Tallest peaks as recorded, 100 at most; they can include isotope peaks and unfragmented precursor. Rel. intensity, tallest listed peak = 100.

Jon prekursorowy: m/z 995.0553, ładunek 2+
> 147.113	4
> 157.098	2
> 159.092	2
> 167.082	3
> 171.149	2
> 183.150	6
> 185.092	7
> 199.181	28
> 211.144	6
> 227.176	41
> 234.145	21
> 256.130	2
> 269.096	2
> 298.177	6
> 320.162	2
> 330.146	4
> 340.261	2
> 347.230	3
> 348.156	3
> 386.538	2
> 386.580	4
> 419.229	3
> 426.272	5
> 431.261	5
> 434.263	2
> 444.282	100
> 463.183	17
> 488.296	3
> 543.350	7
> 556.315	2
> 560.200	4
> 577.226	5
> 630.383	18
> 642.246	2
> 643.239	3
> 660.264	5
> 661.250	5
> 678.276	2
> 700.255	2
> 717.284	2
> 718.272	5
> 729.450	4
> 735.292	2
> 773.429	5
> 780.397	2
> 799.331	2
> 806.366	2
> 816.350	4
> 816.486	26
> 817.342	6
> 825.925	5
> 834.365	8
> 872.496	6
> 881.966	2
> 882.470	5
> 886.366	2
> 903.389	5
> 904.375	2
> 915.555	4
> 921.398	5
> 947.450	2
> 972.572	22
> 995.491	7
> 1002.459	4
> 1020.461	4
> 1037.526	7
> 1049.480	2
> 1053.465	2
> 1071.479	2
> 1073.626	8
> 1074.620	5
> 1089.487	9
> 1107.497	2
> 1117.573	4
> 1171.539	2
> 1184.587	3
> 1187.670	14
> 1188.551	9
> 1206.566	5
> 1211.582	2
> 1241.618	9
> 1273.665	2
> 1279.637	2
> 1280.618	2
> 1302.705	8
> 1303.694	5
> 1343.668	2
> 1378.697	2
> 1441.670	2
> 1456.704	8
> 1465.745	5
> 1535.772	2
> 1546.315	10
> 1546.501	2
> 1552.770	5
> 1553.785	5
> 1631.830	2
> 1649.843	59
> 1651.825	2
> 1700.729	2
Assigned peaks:
147.113: y1+
234.145: y2+
347.230: y3+
444.282: y4+
543.350: y5+
630.383: y6+
729.450: y7+
816.486: y8+
915.555: y9+
972.572: y10+
1073.626: y11+
1187.670: y12+
1302.705: y13+
1465.745: y14+
1649.843: y16+
881.966: y17++
227.176: b2+
340.261: b3+
426.272: y4-H2O+
1535.772: y15-NH3+
1631.830: y16-H2O+
199.181: a2+
157.098: GV internal
167.082: PS-H2O internal
183.150: LP-CO internal
185.092: PS internal
211.144: LP internal
298.177: LPS internal
330.146: PSY-H2O internal
348.156: PSY internal
463.183: PSYN[Deamidated] internal
577.226: PSYN[Deamidated]N internal
678.276: PSYN[Deamidated]NT internal
Suggested sequence: ILLPSYN[Deamidated]NTGVSVSVPLSK (98%)
Modified residues: deamidation on N7
Formula: C90H149N21O29
Calculated monoisotopic mass: 1988.0830 Da
Protein match: S46 family peptidase (FUT82_12200, A0A0B7GRI3)
Residues the ladder does not order: P4-S5

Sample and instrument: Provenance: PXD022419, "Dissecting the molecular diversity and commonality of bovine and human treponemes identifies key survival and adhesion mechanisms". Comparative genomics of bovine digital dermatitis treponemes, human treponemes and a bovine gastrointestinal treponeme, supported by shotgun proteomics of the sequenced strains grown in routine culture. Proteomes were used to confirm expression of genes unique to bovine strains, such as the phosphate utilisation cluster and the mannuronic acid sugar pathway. Sample details: organism: Treponema phagedenis; material: cell pellet. Digestion protease: trypsin. The mass spectrometer used for acquisition was Q Exactive.